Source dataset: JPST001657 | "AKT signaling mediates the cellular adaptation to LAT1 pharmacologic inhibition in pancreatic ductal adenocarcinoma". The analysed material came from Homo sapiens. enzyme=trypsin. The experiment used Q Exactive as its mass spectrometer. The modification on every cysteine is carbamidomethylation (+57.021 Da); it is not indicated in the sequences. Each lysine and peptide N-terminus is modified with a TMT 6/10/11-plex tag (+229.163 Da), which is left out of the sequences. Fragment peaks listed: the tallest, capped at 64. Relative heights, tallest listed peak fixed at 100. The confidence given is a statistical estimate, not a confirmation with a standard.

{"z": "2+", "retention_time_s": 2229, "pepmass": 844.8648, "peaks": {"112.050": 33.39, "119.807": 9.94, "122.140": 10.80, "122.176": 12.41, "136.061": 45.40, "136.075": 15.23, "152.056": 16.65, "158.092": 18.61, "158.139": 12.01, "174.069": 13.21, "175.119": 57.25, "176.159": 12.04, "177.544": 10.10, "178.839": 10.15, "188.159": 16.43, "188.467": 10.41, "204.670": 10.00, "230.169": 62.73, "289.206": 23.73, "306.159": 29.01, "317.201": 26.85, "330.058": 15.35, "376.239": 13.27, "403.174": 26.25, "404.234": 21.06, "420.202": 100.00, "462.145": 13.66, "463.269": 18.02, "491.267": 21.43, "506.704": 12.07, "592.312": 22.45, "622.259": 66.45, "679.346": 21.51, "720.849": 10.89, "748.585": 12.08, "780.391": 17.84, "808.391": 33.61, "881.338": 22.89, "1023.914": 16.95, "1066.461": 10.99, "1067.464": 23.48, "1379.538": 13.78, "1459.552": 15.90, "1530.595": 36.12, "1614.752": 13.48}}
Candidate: SSSTSESGDSDNMR [confident]
Modified residues: only the fixed ones | Formula: C60[13C]4H106N19[15N]O31S | Precursor error: -0.5 ppm | Share of listed intensity explained: 60% | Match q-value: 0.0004 | Protein match: Ankyrin repeat domain-containing protein 17 (ANKRD17, O75179)
Annotated peaks:
mz,ion
420.202,y(3)
622.259,y(5)
230.169,tag ion
175.119,y(1)
808.391,b(6)
306.159,y(2)
317.201,b(1)
403.174,y(3)-NH3
289.206,a(1)
1067.464,b(9)
881.338,y(8)
592.312,b(4)
679.346,b(5)
491.267,b(3)
404.234,b(2)
158.092,y(1)-NH3
463.269,a(3)
780.391,a(6)
376.239,a(2)